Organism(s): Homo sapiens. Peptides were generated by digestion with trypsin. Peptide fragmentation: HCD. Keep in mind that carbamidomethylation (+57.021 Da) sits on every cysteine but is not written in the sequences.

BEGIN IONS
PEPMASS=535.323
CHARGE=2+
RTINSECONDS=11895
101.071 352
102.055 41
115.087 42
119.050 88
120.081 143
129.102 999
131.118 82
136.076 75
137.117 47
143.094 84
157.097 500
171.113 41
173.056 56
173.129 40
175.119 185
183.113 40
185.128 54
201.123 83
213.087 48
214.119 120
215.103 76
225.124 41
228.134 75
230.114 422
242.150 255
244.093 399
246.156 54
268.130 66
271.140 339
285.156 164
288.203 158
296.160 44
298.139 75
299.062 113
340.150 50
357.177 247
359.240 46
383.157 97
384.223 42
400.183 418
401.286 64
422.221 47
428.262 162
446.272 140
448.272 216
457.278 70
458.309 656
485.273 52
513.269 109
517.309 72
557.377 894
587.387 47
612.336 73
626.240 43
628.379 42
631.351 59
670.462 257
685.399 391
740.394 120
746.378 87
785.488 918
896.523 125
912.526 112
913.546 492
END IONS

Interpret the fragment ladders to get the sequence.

The precursor is at m/z 535.323, its charge is 2+, and its neutral mass is 1068.631 Da.

In the y series, reading runs from the C-terminus and begins at water plus a proton (19.018):
y1 175.119: +156.101 = R
y2 288.203: +113.084 = L/I
y3 401.286: +113.083 = L/I
y4 458.309: +57.023 = G
y5 557.377: +99.068 = V
y6 670.462: +113.085 = L/I
y7 785.488: +115.026 = D
y8 913.546: +128.058 = Q
The whole peptide (MH+) lies 156.09 above the last y ion, matching a gap consistent with R, or G + V

Beginning at a proton (1.007), read the b ions from the N-terminus:
b ion 157.097: +156.090 = a gap consistent with R, or G + V
b ion 285.156: +128.059 = Q
b ion 400.183: +115.027 = D
b ion 513.269: +113.086 = L/I
b ion 612.336: +99.067 = V

These singly charged ions give only part of the sequence: [gap 156.090]QDLVGLLR. Read L as L or I.

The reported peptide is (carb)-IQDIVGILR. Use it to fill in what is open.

156.090 = (carb)-I (calculated 156.090)
Calculated mass 1068.629 Da; observed 1068.631 Da.

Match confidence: 0.99
Peak annotations:
y_1	175.12
y_2	288.20
y_3	401.29
y_4	458.31
y_5	557.38
y_6	670.46
y_7	785.49
y_8	913.55
y_8(2+)	457.28
b_1	157.10
b_2	285.16
b_3	400.18
b_4	513.27
b_5	612.34
y_8-17	896.52
y_8-18(2+)	448.27
b_2-17	268.13
b_3-17	383.16
a_1	129.10
a_4	485.27
internal GI	171.11
internal QD	244.09
internal QDI	357.18
Q immonium	101.07